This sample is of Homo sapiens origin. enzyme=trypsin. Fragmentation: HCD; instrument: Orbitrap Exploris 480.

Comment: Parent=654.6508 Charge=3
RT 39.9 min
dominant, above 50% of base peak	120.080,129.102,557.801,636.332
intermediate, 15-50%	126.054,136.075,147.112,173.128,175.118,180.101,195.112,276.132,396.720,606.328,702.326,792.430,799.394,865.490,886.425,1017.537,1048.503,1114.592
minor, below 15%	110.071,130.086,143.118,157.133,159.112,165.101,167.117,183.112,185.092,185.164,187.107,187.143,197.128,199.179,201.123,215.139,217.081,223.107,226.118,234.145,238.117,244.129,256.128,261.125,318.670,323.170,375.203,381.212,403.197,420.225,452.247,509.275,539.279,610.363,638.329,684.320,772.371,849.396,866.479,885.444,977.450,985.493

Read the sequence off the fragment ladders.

Precursor m/z 654.6508 at 3+ works out to 1960.931 Da neutral mass.

y ions: C-terminus first, starting mass water plus a proton (19.018):
y1 147.112: +128.094 = K
y2 234.145: +87.033 = S
y3 381.212: +147.067 = F
y4 452.247: +71.035 = A
y5 539.279: +87.032 = S
y6 636.332: +97.053 = P
y7 799.394: +163.062 = Y
y8 886.425: +87.031 = S
y9 985.493: +99.068 = V
Subtract the last y ion from the whole peptide (MH+): 976.44 = a gap, not read here

b ladder, read from the N-terminal end, beginning with a proton (1.007):
b2 244.129: +243.122 = a gap, perhaps D + K, or R + S
b(n) 702.326: +458.197 = a gap, not read here
b(n) 849.396: +147.070 = F
b(n) 977.450: +128.054 = Q

The steps fix (243.122 Da)(458.197 Da)FQVSYPSAFSK, where a mass stands for residues that they leave open.

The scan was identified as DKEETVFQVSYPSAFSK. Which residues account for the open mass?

DK accounts for the 243.122 gap (calc. 243.122).
EETV accounts for the 458.197 gap (calc. 458.201).
Its calculated mass is 1960.942 Da, and the precursor gives 1960.931.

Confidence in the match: 0.99
Peaks accounted for:
  147.112 y1
  234.145 y2
  381.212 y3
  452.247 y4
  539.279 y5
  636.332 y6
  318.670 y6++
  799.394 y7
  886.425 y8
  985.493 y9
  244.129 b2
  702.326 b6
  849.396 b7
  977.450 b8
  129.102 y1-H2O
  130.086 y1-NH3
  226.118 b2-H2O
  684.320 b6-H2O
  238.117 int. PSA-H2O
  256.128 int. PSA
  375.203 int. VFQ
  403.197 int. PSAF
  120.080 Imm-F
  136.075 Imm-Y